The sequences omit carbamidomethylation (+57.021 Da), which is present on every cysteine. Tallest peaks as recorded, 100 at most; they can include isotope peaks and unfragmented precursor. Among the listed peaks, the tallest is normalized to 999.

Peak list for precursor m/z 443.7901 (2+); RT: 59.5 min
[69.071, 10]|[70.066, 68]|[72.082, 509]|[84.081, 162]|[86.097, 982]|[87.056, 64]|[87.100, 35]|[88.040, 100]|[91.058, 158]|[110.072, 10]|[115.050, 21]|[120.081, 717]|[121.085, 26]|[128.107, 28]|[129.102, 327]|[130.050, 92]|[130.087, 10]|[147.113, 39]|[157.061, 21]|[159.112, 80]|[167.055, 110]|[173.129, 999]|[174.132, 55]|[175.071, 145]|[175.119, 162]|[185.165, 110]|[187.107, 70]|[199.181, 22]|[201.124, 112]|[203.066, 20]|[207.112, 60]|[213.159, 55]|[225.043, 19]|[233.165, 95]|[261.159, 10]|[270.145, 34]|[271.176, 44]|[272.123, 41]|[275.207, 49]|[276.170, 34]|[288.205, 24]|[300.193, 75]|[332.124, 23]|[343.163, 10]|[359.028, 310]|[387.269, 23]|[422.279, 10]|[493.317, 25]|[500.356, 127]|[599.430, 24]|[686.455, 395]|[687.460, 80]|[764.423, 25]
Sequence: SISVLVLR
Reliability: moderate, 75%
Alternative assignments: SLSVLVLR, very low, 25%
The sequence fits with Ile and with Leu.
Measured neutral mass: 885.566 Da
Matched peaks under the best match: 72.082 Imm-V, 86.097 Imm-L/I, 87.100 Imm-L/I+i, 159.112 int. SV-CO, 173.129 a2, 174.132 a2+i, 175.119 y1, 185.165 int. VL-CO, 187.107 int. SV, 201.124 b2, 213.159 int. VL, 270.145 b3-H2O, 271.176 y2-NH3, 288.205 y2, 300.193 int. ISV, 387.269 y3, 500.356 y4, 599.430 y5, 686.455 y6, 687.460 y6+i

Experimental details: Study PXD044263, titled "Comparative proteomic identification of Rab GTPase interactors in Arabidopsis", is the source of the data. Organism: Arabidopsis thaliana. Sample conditions: strain: Col-0; material: roots; treatment: naphthyl acetic acid; dose: 5 µM; time: 3 days after treatment (17 days growth); medium: 0.3x Murashige and Skoog, 1% sucrose, liquid; extract: anti-GFP co-immunoprecipitation of crosslinked microsomes. The sample was digested using trypsin. The instrument used was Q Exactive.